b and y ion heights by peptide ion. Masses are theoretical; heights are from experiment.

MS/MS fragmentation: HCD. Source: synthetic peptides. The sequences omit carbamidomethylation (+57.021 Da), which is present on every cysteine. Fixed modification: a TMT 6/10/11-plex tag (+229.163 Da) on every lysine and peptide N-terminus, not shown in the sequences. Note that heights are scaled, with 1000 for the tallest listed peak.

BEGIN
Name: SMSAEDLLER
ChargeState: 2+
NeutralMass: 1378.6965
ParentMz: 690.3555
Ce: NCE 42
|质荷比|相对强度|归属|
|-----|-----|-----|
|175.119|1000|y1|
|850.381|670|b6|
|530.330|610|y4|
|317.202|350|b1|
|535.275|210|b3|
|606.312|190|b4|
|448.243|160|b2|
|735.354|120|b5|
|304.162|100|y2|
|963.465|100|b7|
|645.357|90|y5|
|417.246|80|y3|
|932.468|40|y8|
|774.399|20|y6|
|845.436|20|y7|
|1063.509|20|y9|
|1076.550|10|b8|
END

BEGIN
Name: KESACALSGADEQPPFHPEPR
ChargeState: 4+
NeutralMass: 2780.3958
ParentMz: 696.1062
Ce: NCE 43
|质荷比|相对强度|归属|
|-----|-----|-----|
|553.307|1000|b6^2|
|272.172|930|y2|
|517.789|890|b5^2|
|498.267|540|y4|
|609.849|530|b7^2|
|175.119|380|y1|
|774.908|370|b11^2|
|879.447|330|y7|
|976.500|300|y8|
|681.876|280|b9^2|
|653.365|240|b8^2|
|437.774|150|b4^2|
|635.326|150|y5|
|358.739|120|b2^2|
|717.395|120|b10^2|
|782.394|120|y6|
|402.255|110|b3^2|
|318.167|100|y5^2|
|587.428|100|b1|
|488.754|90|y8^2|
|440.227|80|y7^2|
|1105.608|80|b6|
|294.218|70|b1^2|
|1034.570|70|b5|
|716.471|60|b2|
|839.430|60|b12^2|
|874.540|40|b4|
|903.459|40|b13^2|
|1218.692|40|b7|
|803.503|30|b3|
|1104.558|30|y9|
|1233.601|30|y10|
|401.214|20|y3|
END

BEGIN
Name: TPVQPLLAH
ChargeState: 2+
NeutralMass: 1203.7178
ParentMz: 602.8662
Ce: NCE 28
|质荷比|相对强度|归属|
|-----|-----|-----|
|655.398|1000|b4|
|156.077|980|y1|
|1049.656|970|b8|
|978.619|700|b7|
|865.534|560|b6|
|227.114|530|y2|
|331.218|200|b1|
|550.335|200|y5|
|340.198|160|y3|
|527.339|150|b3|
|874.515|130|y8|
|752.450|30|b5|
|453.282|10|y4|
END

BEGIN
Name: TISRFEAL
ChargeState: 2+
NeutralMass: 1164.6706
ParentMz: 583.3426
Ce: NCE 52
|质荷比|相对强度|归属|
|-----|-----|-----|
|331.218|1000|b1|
|444.302|690|b2|
|132.102|360|y1|
|531.334|350|b3|
|203.139|140|y2|
|344.221|100|b4^2|
|722.383|80|y6|
|635.351|50|y5|
|482.277|30|b6^2|
|835.467|30|y7|
END

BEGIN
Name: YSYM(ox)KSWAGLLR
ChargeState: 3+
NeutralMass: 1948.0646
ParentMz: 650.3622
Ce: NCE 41
|质荷比|相对强度|归属|
|-----|-----|-----|
|175.119|1000|y1|
|480.266|486|b2|
|393.234|444|b1|
|802.457|375|y7|
|715.425|361|y6|
|643.329|278|b3|
|529.346|250|y5|
|580.361|208|y8^2|
|458.309|139|y4|
|774.900|139|b9^2|
|288.203|97|y2|
|617.831|83|b6^2|
|746.389|69|b8^2|
|574.315|56|b5^2|
|401.287|42|y3|
|710.870|28|b7^2|
|831.442|28|b10^2|
|1159.715|28|y8|
END

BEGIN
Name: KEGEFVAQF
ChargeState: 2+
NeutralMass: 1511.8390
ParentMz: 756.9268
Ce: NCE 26
|质荷比|相对强度|归属|
|-----|-----|-----|
|674.387|1000|b8^2|
|610.358|590|b7^2|
|574.839|560|b6^2|
|525.305|210|b5^2|
|1219.709|140|b7|
|1148.672|120|b6|
|451.771|100|b4^2|
|294.145|90|y2|
|1049.603|70|b5|
|365.182|40|y3|
|902.535|40|b4|
|587.428|30|b1|
|716.471|30|b2|
|166.086|10|y1|
END

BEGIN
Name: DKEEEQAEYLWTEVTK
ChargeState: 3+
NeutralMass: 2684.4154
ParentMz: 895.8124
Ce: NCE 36
|质荷比|相对强度|归属|
|-----|-----|-----|
|709.364|1000|b8^2|
|790.896|620|b9^2|
|806.482|410|y5|
|992.561|300|y6|
|376.276|290|y1|
|644.843|290|b7^2|
|477.323|280|y2|
|609.324|270|b6^2|
|847.438|250|b10^2|
|705.434|230|y4|
|576.392|220|y3|
|545.295|110|b5^2|
|1105.646|100|y7|
|1417.721|80|b8|
|345.197|60|b1|
|1089.583|60|b5|
|480.774|50|b4^2|
|831.498|50|b3|
|1217.641|50|b6|
|1580.784|50|b9|
|1268.709|40|y8|
|1288.678|40|b7|
|416.252|30|b3^2|
|940.478|30|b11^2|
|960.540|30|b4|
|1397.751|30|y9|
|991.001|20|b12^2|
END

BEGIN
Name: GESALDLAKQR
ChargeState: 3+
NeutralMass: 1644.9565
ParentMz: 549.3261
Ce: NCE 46
|质荷比|相对强度|归属|
|-----|-----|-----|
|574.303|1000|b4|
|802.414|960|b6|
|175.119|950|y1|
|422.782|830|y5^2|
|503.266|760|b3|
|416.234|530|b2|
|287.192|250|b1|
|303.178|180|y2|
|844.557|130|y5|
|915.498|110|b7|
|959.584|100|y6|
|731.473|90|y4|
|366.240|80|y4^2|
|986.536|80|b8|
|615.872|60|y9^2|
|1072.668|60|y7|
|660.435|50|y3|
|330.721|40|y3^2|
|480.295|40|y6^2|
|536.837|30|y7^2|
|572.356|30|y8^2|
|1143.705|30|y8|
|1230.737|30|y9|
|680.393|20|y10^2|
END

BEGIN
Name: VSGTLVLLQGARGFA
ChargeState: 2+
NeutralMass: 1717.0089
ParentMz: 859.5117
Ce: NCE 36
|质荷比|相对强度|归属|
|-----|-----|-----|
|786.492|1000|b6|
|329.239|950|b1|
|1389.785|910|y14|
|899.576|830|b7|
|687.424|600|b5|
|712.943|560|b12^2|
|574.340|450|b4|
|416.271|430|b2|
|1012.660|410|b8|
|1302.753|400|y13|
|932.531|360|y9|
|819.447|290|y8|
|1031.600|280|y10|
|1144.684|270|y11|
|473.292|210|b3|
|578.305|200|y6|
|814.988|190|b14^2|
|706.363|180|y7|
|1140.719|180|b9|
|1245.731|140|y12|
|741.454|100|b13^2|
|521.283|70|y5|
|1197.740|70|b10|
|1268.778|60|b11|
|237.123|50|y2|
END

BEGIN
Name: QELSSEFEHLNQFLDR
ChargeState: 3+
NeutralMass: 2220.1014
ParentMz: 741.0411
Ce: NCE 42
|质荷比|相对强度|归属|
|-----|-----|-----|
|175.119|1000|y1|
|120.081|930|immonium F|
|487.271|750|b2|
|903.462|710|b6|
|792.400|610|y6|
|905.484|600|y7|
|687.387|420|b4|
|600.355|410|b3|
|358.229|320|b1|
|774.419|320|b5|
|1179.573|290|b8|
|1050.531|260|b7|
|1042.543|180|y8|
|550.298|170|y4|
|658.820|150|b9^2|
|678.357|130|y5|
|521.775|120|y8^2|
|403.230|110|y3|
|290.146|100|y2|
|715.362|40|b10^2|
|772.383|40|b11^2|
|1171.585|40|y9|
|659.831|30|y10^2|
|1318.654|20|y10|
END

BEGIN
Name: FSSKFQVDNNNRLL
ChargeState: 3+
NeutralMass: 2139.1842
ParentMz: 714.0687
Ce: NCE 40
|质荷比|相对强度|归属|
|-----|-----|-----|
|743.416|1000|y6|
|592.347|540|b6^2|
|377.239|530|b1|
|454.784|440|b4^2|
|699.395|380|b8^2|
|528.318|320|b5^2|
|464.271|260|b2|
|515.330|190|y4|
|551.303|160|b3|
|756.417|160|b9^2|
|858.443|160|y7|
|870.459|140|b11^2|
|401.287|120|y3|
|641.882|120|b7^2|
|1085.570|120|y9|
|629.373|110|y5|
|957.511|110|y8|
|1232.638|90|y10|
|245.186|80|y2|
|813.438|70|b10^2|
|132.102|50|y1|
|882.484|30|y13^2|
END

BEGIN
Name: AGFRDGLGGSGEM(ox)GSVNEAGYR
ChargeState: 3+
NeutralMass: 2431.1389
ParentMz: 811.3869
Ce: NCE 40
|质荷比|相对强度|归属|
|-----|-----|-----|
|952.448|1000|y9|
|466.241|920|y4|
|175.119|840|y1|
|667.339|680|b12^2|
|709.326|520|y6|
|388.716|460|b5^2|
|808.395|380|y7|
|895.427|300|y8|
|602.817|260|b11^2|
|395.204|240|y3|
|505.297|220|b3|
|595.283|220|y5|
|301.207|200|b1|
|358.229|160|b2|
|574.307|140|b10^2|
|776.425|140|b5|
|331.203|120|b4^2|
|417.227|100|b6^2|
|502.280|100|b8^2|
|530.790|100|b9^2|
|1333.670|100|b12|
|338.182|80|y2|
|812.883|80|b15^2|
|1099.484|80|y10|
|120.081|60|immonium F|
|473.769|60|b7^2|
|661.398|60|b4|
|769.367|60|b14^2|
|1019.479|60|b19^2|
|740.856|40|b13^2|
|833.447|40|b6|
|919.439|40|b17^2|
|946.531|40|b7|
|1003.552|40|b8|
|1060.574|40|b9|
|298.145|20|y5^2|
|862.417|20|b16^2|
END

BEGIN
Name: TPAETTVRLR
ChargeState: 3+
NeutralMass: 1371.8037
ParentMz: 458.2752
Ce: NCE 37
|质荷比|相对强度|归属|
|-----|-----|-----|
|521.804|1000|y9^2|
|499.308|650|b3|
|331.218|620|b1|
|628.350|450|b4|
|175.119|350|y1|
|373.238|330|y6^2|
|543.311|140|b8^2|
|288.203|120|y2|
|745.468|80|y6|
|1042.600|80|y9|
|929.514|70|b7|
|945.548|70|y8|
|644.420|60|y5|
|874.510|60|y7|
|428.271|50|b2|
|473.277|50|y8^2|
|599.853|50|b9^2|
|322.714|40|y5^2|
|437.759|40|y7^2|
|830.446|40|b6|
|272.190|30|y4^2|
|444.304|20|y3|
END

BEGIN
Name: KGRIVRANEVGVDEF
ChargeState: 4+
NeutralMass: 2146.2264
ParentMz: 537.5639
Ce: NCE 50
|质荷比|相对强度|归属|
|-----|-----|-----|
|166.086|1000|y1|
|494.980|260|b9^3|
|547.010|130|b11^3|
|451.966|90|b8^3|
|400.779|70|b3^2|
|528.003|60|b10^3|
|741.967|60|b9^2|
|390.273|50|b6^3|
|413.952|40|b7^3|
|506.855|40|b5^2|
|618.376|40|b13^3|
|791.501|40|b10^2|
|580.033|30|b12^3|
|677.446|30|b8^2|
|820.012|30|b11^2|
|294.218|20|b1^2|
|322.728|20|b2^2|
|587.428|20|b1|
|620.424|20|b7^2|
|457.321|10|b4^2|
END